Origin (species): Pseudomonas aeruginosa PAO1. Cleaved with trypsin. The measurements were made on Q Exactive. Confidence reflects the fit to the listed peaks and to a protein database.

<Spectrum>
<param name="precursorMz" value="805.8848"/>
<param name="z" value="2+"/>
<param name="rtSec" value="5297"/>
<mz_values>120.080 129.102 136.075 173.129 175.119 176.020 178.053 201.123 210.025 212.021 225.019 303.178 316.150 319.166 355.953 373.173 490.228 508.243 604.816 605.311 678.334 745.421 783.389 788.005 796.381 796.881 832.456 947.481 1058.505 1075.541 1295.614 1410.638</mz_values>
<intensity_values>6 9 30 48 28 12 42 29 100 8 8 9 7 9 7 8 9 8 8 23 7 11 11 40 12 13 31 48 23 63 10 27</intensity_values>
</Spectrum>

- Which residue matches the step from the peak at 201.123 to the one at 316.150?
  The gap comes to 115.027. The residue that fits is aspartate (D), residue mass 115.027.

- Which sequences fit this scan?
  {"SLDGYQDSSELLQR": "99%"}

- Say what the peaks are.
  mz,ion
136.08,imm Y
173.13,a2
175.12,y1
201.12,b2
303.18,y2
316.15,b3
373.17,b4
745.42,y6
796.88,prec-H2O 2+
832.46,y7
947.48,y8
1058.51,y9-NH3
1075.54,y9
1295.61,y11
1410.64,y12

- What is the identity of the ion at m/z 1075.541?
  The peak at m/z 1075.541 comes from y9, that is, the last 9 residues (QDSSELLQR), charge 1+.